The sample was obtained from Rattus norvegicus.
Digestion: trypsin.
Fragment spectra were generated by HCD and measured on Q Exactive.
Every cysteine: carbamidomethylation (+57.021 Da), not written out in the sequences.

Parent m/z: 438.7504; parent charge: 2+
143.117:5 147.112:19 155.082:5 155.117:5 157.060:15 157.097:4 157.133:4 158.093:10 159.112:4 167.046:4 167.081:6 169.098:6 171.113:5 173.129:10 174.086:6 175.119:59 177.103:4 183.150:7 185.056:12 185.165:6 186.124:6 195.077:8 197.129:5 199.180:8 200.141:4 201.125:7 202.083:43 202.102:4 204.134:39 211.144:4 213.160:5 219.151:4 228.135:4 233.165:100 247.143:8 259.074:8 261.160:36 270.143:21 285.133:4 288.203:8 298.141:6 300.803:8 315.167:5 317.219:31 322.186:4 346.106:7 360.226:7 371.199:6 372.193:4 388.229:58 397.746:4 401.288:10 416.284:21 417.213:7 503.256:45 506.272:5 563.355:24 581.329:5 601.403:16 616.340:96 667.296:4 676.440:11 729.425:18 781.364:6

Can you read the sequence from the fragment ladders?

The precursor sits at m/z 438.7504 with charge 2+, so the neutral mass is 875.486 Da.

y ladder as read from the C-terminus, with water plus a proton (19.018) as the base:
y1 175.119: +156.101 = R
y ion 388.229: +213.110 = possibly G + R, or N + V
y ion 503.256: +115.027 = D
y ion 616.340: +113.084 = L/I
y ion 729.425: +113.085 = L/I
The gap from the last y ion to the whole peptide (MH+) is 147.07, which corresponds to F

Putting the steps together: FLLD[213.110]R. This is not a full sequence. L = Leu or Ile.

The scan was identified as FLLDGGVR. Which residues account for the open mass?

213.110 = GGV (calculated 213.111)
Total: 875.487 Da calculated, 875.486 Da from the precursor.

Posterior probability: 0.99
Fragment assignments: 157.097 GV internal, 158.093 y1-NH3+, 175.119 y1+, 233.165 a2+, 261.160 b2+, 371.199 y4-NH3+, 388.229 y4+, 503.256 y5+, 616.340 y6+, 729.425 y7+